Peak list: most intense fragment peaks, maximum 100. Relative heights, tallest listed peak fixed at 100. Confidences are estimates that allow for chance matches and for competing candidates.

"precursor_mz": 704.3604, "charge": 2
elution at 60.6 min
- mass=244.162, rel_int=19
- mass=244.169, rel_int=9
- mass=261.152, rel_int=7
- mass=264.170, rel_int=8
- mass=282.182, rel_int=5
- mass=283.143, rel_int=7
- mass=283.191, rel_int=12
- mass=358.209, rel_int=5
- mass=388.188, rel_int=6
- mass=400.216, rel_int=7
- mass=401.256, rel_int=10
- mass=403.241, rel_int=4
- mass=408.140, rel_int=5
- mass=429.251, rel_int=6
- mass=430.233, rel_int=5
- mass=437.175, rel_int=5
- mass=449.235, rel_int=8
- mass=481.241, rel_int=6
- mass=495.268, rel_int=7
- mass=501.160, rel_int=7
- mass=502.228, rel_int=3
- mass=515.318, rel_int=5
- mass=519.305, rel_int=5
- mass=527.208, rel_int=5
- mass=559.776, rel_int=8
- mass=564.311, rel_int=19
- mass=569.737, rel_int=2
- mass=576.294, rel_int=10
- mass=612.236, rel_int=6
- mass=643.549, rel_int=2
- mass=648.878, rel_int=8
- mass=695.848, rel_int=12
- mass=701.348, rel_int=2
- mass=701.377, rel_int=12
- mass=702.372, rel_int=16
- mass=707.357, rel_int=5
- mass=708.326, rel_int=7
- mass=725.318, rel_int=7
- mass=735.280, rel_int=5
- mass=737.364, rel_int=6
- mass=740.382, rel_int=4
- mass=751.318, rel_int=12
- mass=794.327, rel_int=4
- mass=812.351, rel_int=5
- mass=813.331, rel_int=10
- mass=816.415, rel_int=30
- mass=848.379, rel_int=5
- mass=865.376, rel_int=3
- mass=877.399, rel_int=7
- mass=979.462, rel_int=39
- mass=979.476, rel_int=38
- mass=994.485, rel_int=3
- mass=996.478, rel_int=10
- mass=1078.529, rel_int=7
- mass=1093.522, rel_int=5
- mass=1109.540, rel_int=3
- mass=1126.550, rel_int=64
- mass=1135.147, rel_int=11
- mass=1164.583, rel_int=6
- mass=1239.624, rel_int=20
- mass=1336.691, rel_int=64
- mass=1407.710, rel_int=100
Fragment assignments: [(1407.710, "precursor"), (1336.691, "y12"), (1126.550, "y10"), (979.476, "y9"), (816.415, "y8"), (1239.624, "y11"), (695.848, "precursor-NH3 2+"), (701.377, "y7"), (401.256, "a4"), (244.169, "y2"), (264.170, "b3-H2O"), (481.241, "y9-H2O 2+"), (429.251, "b4"), (515.318, "y5"), (282.182, "b3"), (1093.522, "b10")]
Suggested sequence: APIFYDGEISAPK, very high
Modifications: none | Theoretical neutral mass: 1406.7082 Da | Precursor error: -1.4 ppm | Protein: DUF4251 domain-containing protein (SAMN05444388_102315, A0A1M5IZ26) | Protein positions: 155-167 | Taxon: Flavobacterium johnsoniae

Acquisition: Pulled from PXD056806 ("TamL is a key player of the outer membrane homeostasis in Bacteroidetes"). Sample species: Flavobacterium johnsoniae. Sample conditions: medium: CYE medium. The proteins had been digested by trypsin. The instrument used was timsTOF Pro.